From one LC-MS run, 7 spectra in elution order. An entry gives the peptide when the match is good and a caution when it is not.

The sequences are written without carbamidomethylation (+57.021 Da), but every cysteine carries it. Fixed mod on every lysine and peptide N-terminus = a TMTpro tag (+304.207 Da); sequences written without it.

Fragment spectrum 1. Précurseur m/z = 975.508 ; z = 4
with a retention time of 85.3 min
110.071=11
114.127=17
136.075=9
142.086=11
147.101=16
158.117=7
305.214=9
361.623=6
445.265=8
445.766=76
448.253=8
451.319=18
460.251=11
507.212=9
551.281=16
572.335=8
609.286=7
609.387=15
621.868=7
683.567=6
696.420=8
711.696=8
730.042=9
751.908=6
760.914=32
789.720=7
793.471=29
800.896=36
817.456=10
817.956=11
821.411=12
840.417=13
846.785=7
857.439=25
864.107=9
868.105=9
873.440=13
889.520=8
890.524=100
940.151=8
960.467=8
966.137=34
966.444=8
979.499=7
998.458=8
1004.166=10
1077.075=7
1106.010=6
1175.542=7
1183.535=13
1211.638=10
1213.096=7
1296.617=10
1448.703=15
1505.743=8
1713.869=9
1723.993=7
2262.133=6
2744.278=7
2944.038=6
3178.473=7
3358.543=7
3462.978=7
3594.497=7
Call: YQKDVY(ph)DIPPSHTTQGVYDIPPSSAK (prob. 75%) or YQKDVYDIPPSHTTQGVY(ph)DIPPSSAK (prob. 20%)
The peaks do not settle the modification site.
Peak labels for the first candidate: 890.524: y6 | 445.766: y6 2+ | 800.896: b7 2+ | 966.137: b19 3+ | 793.471: y5 | 857.439: b8 2+ | 451.319: y1 | 609.387: y3 | 1448.703: b19 2+ | 873.440: b17 3+ | 840.417: b16 3+ | 821.411: b15 3+ | 110.071: H immonium | 1713.869: b8 | 305.214: cleaved tag | 136.075: Y immonium | 572.335: b4 2+ | 696.420: y4 | 621.868: b5 2+

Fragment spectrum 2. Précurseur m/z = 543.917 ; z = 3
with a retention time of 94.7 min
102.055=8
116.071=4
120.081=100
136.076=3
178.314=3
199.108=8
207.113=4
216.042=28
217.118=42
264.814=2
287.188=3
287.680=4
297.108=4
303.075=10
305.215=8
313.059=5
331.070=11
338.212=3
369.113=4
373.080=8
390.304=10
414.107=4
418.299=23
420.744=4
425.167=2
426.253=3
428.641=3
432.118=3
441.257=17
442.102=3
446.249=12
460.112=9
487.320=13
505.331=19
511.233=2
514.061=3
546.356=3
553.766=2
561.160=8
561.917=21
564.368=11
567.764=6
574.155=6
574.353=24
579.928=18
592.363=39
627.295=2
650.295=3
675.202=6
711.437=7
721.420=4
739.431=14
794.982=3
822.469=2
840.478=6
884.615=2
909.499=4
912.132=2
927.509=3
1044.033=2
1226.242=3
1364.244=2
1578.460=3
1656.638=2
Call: LSSFTSY(ph)ENPT (prob. 99%)
Peak labels: 120.081: F immonium | 217.118: y2 | 592.363: b3 | 216.042: Y(ph) immonium | 574.353: b3-H2O | 418.299: b1 | 505.331: b2 | 739.431: b4 | 487.320: b2-H2O | 564.368: a3 | 331.070: SY(ph) internal | 303.075: SY(ph)-CO internal | 390.304: a1 | 460.112: SY(ph)E internal | 199.108: y2-H2O | 561.160: TSY(ph)E internal | 373.080: Y(ph)E internal | 102.055: y1-H2O | 305.215: cleaved tag | 711.437: a4 | 574.155: SY(ph)EN internal | 840.478: b5 | 313.059: SY(ph)-H2O internal | 721.420: b4-H2O | 909.499: b6-H2O | 414.107: TSY(ph)-H2O internal | 432.118: TSY(ph) internal | 927.509: b6 | 136.076: Y immonium | 442.102: SY(ph)E-H2O internal | 822.469: b5-H2O

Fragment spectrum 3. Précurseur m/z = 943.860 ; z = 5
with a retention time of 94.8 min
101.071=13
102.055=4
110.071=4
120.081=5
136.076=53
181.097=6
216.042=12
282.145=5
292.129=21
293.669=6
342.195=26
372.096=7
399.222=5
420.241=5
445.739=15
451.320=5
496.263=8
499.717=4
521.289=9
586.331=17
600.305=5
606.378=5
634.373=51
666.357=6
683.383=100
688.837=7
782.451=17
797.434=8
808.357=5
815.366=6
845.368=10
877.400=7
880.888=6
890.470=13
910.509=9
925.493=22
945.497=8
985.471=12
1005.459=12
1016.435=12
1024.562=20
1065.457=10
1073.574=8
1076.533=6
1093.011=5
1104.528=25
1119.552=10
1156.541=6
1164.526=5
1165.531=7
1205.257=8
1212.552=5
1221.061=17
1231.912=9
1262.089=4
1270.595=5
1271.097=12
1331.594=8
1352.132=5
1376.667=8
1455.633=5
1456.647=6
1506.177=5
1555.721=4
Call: DTIYQVPPSY(ph)QNQGIYQVPTGHGTQEQEVYQVPPSVQR (prob. 40%) or DTIYQVPPSYQNQGIY(ph)QVPTGHGTQEQEVYQVPPSVQR (prob. 30%) or DTIY(ph)QVPPSYQNQGIYQVPTGHGTQEQEVYQVPPSVQR (prob. 5%)
The peaks do not settle the modification site.
Peak labels for the first candidate: 683.383: y6 | 136.076: Y immonium | 634.373: b3 | 342.195: y6 2+ | 925.493: b5 | 292.129: YQ internal | 1024.562: b6 | 782.451: y7 | 586.331: y5 | 101.071: Q immonium | 216.042: Y(ph) immonium | 910.509: y8 | 521.289: b2 | 797.434: b4 | 1073.574: y9 | 372.096: Y(ph)Q internal | 293.669: y5 2+ | 666.357: y6-NH3 | 606.378: a3 | 420.241: b1 | 282.145: PPS internal | 110.071: H immonium | 102.055: E immonium

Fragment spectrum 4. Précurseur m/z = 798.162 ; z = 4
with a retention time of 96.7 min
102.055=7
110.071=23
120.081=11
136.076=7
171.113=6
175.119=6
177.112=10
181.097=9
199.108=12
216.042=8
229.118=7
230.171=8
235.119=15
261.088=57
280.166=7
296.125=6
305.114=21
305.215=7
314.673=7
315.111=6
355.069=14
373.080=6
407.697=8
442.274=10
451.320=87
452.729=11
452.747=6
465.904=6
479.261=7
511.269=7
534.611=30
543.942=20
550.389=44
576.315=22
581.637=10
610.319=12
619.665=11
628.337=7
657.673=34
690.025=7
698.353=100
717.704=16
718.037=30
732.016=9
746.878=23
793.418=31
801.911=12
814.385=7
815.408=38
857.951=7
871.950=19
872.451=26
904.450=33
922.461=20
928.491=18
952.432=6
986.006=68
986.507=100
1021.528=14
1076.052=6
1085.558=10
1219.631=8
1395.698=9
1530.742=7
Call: HGETFTFRDPHLLDPTVEY(ph)VK (prob. 99%)
Peak labels: 986.507: b14 2+ 13C | 698.353: b9 2+ | 451.320: y1 | 986.006: b14 2+ | 550.389: y2 | 815.408: b11 2+ | 657.673: b14 3+ | 904.450: y4-H2O | 793.418: y3 | 872.451: b12 2+ 13C | 746.878: b10 2+ | 110.071: H immonium | 576.315: PHLLD internal | 922.461: y4 | 543.942: b11 3+ | 871.950: b12 2+ | 928.491: b13 2+ | 235.119: PH internal | 1021.528: y5 | 355.069: EY(ph)-H2O internal | 610.319: y7 2+ | 199.108: PT internal | 452.729: y4-H2O 2+ | 120.081: F immonium | 581.637: b12 3+ | 442.274: b1 | 181.097: PT-H2O internal | 1395.698: b9 | 1219.631: y7 | 216.042: Y(ph) immonium | 102.055: E immonium | 314.673: b3 2+ | 690.025: b15 3+ | 628.337: b3 | 229.118: LD internal | 479.261: HLLD internal | 305.215: cleaved tag | 136.076: Y immonium | 511.269: y5 2+ | 171.113: PT-CO internal | 373.080: EY(ph) internal | 1076.052: b16-H2O 2+ | 465.904: b9 3+

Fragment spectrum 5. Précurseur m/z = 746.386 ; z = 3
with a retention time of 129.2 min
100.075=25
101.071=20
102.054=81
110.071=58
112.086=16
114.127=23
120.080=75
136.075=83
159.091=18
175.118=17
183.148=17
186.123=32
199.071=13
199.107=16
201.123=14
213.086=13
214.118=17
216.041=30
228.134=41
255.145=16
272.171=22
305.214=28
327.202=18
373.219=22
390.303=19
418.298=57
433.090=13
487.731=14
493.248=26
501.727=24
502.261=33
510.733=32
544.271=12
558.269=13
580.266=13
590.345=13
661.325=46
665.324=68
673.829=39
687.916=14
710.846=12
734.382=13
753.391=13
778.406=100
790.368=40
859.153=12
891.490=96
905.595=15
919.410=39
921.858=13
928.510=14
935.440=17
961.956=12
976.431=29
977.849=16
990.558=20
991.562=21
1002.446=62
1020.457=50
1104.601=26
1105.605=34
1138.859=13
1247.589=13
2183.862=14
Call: IY(ph)EETLNVLLYETPR (prob. 99%)
Peak labels: 778.406: y6 | 891.490: y7 | 136.075: Y immonium | 102.054: E immonium | 665.324: y5 | 1002.446: b5-H2O | 418.298: b1 | 1020.457: b5 | 661.325: b2 | 228.134: LN internal | 790.368: b3 | 919.410: b4 | 1105.605: y9 13C | 502.261: y4 | 186.123: NV-CO internal | 216.041: Y(ph) immonium | 305.214: cleaved tag | 1104.601: y9 | 373.219: y3 | 272.171: y2 | 991.562: y8 13C | 990.558: y8 | 390.303: a1 | 327.202: LNV internal | 214.118: NV internal | 175.118: y1 | 112.086: R-NH3 immonium | 199.107: TP internal | 255.145: y2-NH3 | 1247.589: b7

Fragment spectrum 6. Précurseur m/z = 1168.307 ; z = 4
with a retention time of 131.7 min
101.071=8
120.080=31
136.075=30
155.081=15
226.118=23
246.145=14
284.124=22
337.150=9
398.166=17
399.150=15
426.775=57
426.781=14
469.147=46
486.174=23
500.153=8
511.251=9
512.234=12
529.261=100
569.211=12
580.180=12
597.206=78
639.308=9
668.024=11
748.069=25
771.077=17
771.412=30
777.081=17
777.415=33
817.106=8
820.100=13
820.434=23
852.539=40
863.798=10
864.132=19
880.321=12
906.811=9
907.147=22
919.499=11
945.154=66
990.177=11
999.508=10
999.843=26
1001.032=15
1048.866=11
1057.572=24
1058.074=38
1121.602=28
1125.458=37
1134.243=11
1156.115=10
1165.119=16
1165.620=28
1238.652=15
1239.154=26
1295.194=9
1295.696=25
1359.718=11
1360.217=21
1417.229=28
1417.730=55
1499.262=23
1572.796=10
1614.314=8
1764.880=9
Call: KDPEERPTFEYLQSFLEDYFTATEPQY(ph)QPGENL (prob. 90%)
Peak labels: 529.261: y5 | 597.206: PQY(ph)Q internal | 945.154: b18 3+ | 426.775: b2 2+ | 1417.730: b18 2+ 13C | 469.147: PQY(ph) internal | 852.539: b2 | 1058.074: b12 2+ 13C | 1125.458: y9 | 777.415: b14 3+ 13C | 120.080: F immonium | 136.075: Y immonium | 1417.229: b18 2+ | 1165.620: b14 2+ 13C | 1121.602: b13 2+ | 999.843: b19 3+ 13C | 1239.154: b15 2+ 13C | 1295.696: b16 2+ 13C | 748.069: b13 3+ | 1057.572: b12 2+ | 226.118: PQ internal | 284.124: PGE internal | 907.147: b17 3+ 13C | 1360.217: b17 2+ 13C | 864.132: b16 3+ 13C | 777.081: b14 3+ | 398.166: PGEN internal | 1165.119: b14 2+ | 1001.032: b11 2+ | 1238.652: b15 2+ | 155.081: PG internal | 246.145: y2 | 512.234: y5-NH3 | 919.499: b10 2+ | 1359.718: b17 2+ | 999.508: b19 3+ | 863.798: b16 3+ | 1156.115: b14-H2O 2+ | 511.251: y5-H2O | 1764.880: b24-NH3 2+ | 906.811: b17 3+ | 639.308: y6-H2O | 1295.194: b16 2+ | 101.071: Q immonium | 1614.314: b21-NH3 2+ | 500.153: QY(ph)Q internal

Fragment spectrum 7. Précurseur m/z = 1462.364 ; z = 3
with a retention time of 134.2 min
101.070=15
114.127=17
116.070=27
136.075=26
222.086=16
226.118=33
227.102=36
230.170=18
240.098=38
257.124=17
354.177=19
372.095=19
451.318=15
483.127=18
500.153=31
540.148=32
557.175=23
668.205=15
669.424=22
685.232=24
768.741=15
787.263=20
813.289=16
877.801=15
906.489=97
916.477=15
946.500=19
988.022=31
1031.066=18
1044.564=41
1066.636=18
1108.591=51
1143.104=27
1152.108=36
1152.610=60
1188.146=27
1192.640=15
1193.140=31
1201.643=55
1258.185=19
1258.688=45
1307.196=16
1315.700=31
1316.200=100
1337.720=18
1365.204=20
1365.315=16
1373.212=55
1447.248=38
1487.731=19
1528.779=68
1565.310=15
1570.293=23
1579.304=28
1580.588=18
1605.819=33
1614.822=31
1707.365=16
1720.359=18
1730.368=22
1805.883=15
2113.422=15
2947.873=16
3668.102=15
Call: EKAEERPTFDYLQSVLDDFYTATEGQY(ph)QQQP (prob. 40%) or EKAEERPTFDYLQSVLDDFY(ph)TATEGQYQQQP (prob. 30%) or EKAEERPTFDYLQSVLDDFYT(ph)ATEGQYQQQP (prob. 10%) or EKAEERPTFDYLQSVLDDFYTAT(ph)EGQYQQQP (prob. 5%)
The peaks do not settle the modification site.
Peak labels for the first candidate: 906.489: b10 2+ | 1152.610: b14 2+ 13C | 1201.643: b15 2+ | 1373.212: b18 2+ | 1108.591: b13 2+ | 1258.688: b16 2+ 13C | 1044.564: b12 2+ | 1152.108: b14 2+ | 227.102: y2-NH3 | 1605.819: b22-NH3 2+ | 226.118: y2-H2O | 988.022: b11 2+ | 500.153: QY(ph)Q internal | 1315.700: b17 2+ | 1193.140: b15-NH3 2+ | 1143.104: b14-H2O 2+ | 116.070: y1 | 136.075: Y immonium | 557.175: GQY(ph)Q internal | 1570.293: b21-NH3 2+ | 1258.185: b16 2+ | 354.177: y3-H2O | 1720.359: b24-H2O 2+ | 1066.636: b4 | 1307.196: b17-NH3 2+ | 101.070: Q immonium | 1192.640: b15-H2O 2+

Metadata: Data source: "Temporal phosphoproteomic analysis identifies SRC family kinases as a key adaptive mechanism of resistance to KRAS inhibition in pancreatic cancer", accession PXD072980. Sample origin: Homo sapiens. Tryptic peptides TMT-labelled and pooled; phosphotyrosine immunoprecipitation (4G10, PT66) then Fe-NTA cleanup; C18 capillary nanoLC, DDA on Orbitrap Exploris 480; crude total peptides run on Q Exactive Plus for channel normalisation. Conditions of this sample: material: pancreatic cancer cells. Digestion protease: trypsin. Instrument: Orbitrap Exploris 480, HCD.